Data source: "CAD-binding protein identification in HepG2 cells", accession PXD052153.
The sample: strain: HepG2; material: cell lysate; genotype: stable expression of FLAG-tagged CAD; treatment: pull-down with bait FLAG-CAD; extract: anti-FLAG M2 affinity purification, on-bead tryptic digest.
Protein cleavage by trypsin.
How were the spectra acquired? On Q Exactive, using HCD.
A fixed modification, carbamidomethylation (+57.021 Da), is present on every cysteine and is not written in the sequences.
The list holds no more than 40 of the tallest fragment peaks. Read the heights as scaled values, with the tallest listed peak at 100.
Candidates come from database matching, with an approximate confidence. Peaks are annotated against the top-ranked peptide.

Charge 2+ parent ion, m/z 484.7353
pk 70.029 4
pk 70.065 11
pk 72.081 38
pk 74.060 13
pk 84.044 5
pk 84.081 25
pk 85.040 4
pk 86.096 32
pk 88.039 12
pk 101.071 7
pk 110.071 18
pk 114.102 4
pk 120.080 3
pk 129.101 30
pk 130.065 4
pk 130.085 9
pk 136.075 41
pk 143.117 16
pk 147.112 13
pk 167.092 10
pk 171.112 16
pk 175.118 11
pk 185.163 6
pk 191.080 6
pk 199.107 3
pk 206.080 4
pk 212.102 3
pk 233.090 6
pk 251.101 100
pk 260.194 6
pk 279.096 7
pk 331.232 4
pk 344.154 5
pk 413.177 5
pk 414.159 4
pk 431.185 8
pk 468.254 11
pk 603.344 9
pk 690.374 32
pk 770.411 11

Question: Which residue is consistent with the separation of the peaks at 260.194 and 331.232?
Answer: The step is 71.038; alanine (A) has residue mass 71.037 and matches it.

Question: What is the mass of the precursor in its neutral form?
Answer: 967.456 Da, where the mass equals 2 times (m/z − 1.00728).

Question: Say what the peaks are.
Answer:
ion	m/z
y1 +K	147.112
y2 +I	260.194
y3 +A	331.232
y6 +GSQ	603.344
y7 +S	690.374
b2 +DY	279.096
y1-18	129.101
y1-17	130.085
a1	88.039
a2	251.101
int. GSQA	344.154
imm Q-17	84.044
imm K-17	84.081
imm L/I	86.096
imm Q	101.071
imm Y	136.075

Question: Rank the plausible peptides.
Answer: DYSGSQAIK
Probability: 0.99

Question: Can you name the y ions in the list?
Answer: y1, y2, y3, y6 and y7.